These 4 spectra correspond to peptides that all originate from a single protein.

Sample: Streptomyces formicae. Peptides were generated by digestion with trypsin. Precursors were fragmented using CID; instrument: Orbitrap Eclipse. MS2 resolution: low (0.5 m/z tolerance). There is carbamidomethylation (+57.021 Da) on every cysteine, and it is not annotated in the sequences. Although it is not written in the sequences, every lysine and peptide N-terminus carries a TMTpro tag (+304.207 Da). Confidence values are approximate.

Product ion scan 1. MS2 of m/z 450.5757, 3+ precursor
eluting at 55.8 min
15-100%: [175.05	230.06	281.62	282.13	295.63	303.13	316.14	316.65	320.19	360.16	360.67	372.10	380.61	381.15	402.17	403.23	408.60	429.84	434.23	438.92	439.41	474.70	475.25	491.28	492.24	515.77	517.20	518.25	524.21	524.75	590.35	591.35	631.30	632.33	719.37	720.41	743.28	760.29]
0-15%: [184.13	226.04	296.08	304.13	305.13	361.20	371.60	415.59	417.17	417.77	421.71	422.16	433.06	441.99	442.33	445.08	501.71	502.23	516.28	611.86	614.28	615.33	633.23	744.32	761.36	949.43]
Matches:
* WVENDVQR, probability 99%
Peak labels: 175.05 y1, 303.13 y2, 316.14 y5(2+), 381.15 y6(2+), 402.17 y3, 417.17 b4(2+), 474.70 b5(2+), 491.28 b1, 492.24 b1 M+1, 517.20 y4, 524.75 b6(2+), 590.35 b2, 591.35 b2 M+1, 614.28 y5-NH3, 631.30 y5, 719.37 b3, 743.28 y6-NH3, 744.32 y6-NH3 M+1, 760.29 y6, 761.36 y6 M+1

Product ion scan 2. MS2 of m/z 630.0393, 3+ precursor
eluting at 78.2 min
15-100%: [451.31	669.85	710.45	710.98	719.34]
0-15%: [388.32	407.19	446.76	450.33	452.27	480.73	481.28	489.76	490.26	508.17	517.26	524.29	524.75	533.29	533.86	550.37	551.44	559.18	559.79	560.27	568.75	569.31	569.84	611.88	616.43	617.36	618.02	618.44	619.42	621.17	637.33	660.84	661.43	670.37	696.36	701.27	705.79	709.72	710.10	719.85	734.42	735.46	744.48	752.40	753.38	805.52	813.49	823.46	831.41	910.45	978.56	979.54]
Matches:
* LVVQSFSADSVK, probability 99%
Peak labels: 451.31 y1, 452.27 y1 M+1, 480.73 b6-H2O(2+), 489.76 b6(2+), 524.29 b7-H2O(2+), 550.37 y2, 551.44 y2 M+1, 559.79 b8-H2O(2+), 568.75 b8(2+), 616.43 b3, 660.84 b10-H2O(2+), 669.85 b10(2+), 710.45 b11-H2O(2+), 719.34 b11(2+), 734.42 y4-H2O, 735.46 y4-H2O M+1, 744.48 b4, 752.40 y4, 753.38 y4 M+1, 978.56 b6, 979.54 b6 M+1

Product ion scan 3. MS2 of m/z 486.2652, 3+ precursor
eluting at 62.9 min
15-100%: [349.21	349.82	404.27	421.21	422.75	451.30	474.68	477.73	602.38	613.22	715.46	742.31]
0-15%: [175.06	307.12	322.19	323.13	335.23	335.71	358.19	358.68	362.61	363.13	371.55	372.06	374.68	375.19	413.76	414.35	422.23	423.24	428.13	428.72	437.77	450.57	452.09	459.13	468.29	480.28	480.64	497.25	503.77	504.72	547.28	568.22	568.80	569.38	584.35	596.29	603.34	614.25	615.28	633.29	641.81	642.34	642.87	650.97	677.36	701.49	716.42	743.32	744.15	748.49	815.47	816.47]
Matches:
* VPTLEQYM[Oxidation]R, probability 99%
Peak labels: 175.06 y1, 307.12 y4(2+), 322.19 y2, 349.21 b4-H2O(2+), 358.19 b4(2+), 371.55 y5(2+), 404.27 b1, 413.76 b5-H2O(2+), 422.75 b5(2+), 428.13 y6(2+), 477.73 b6-H2O(2+), 480.28 precursor-H2O(3+), 584.35 b3-H2O, 602.38 b3, 603.34 b3 M+1, 613.22 y4, 642.34 b8(2+), 715.46 b4, 716.42 b4 M+1, 742.31 y5

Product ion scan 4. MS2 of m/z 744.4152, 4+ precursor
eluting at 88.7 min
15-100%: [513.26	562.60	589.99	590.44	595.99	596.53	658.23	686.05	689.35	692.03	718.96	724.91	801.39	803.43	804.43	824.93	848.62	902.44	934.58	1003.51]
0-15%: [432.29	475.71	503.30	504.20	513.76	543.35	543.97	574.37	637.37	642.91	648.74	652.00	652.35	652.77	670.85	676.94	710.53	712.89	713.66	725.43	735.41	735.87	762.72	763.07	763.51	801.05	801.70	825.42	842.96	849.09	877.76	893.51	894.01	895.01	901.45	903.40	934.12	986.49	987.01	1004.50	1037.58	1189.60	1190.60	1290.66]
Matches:
* GPHGKPLEIFTWTVNDAASAVR, probability 99%
Peak labels: 432.29 y4, 503.30 y5, 504.20 y5 M+1, 543.35 b5(2+), 574.37 y6, 658.23 b12(3+), 689.35 y7, 692.03 b13(3+), 710.53 y13-H2O(2+), 712.89 b8(2+), 763.07 b15(3+), 801.39 b16(3+), 803.43 y8, 804.43 y8 M+1, 842.96 b10(2+), 877.76 b19(3+), 893.51 b11(2+), 901.45 b20(3+), 902.44 y9, 903.40 y9 M+1, 1003.51 y10, 1004.50 y10 M+1, 1037.58 b13(2+), 1189.60 y11, 1190.60 y11 M+1, 1290.66 y12

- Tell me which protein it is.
  Glycerophosphoryl diester phosphodiesterase (KY5_1899, A0A291Q610).

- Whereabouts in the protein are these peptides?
  WVENDVQR (72-79), VPTLEQYMR (137-145), LVVQSFSADSVK (190-201), GPHGKPLEIFTWTVNDAASAVR (253-274).

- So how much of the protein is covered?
  Of 298 residues, they cover 51 (17%).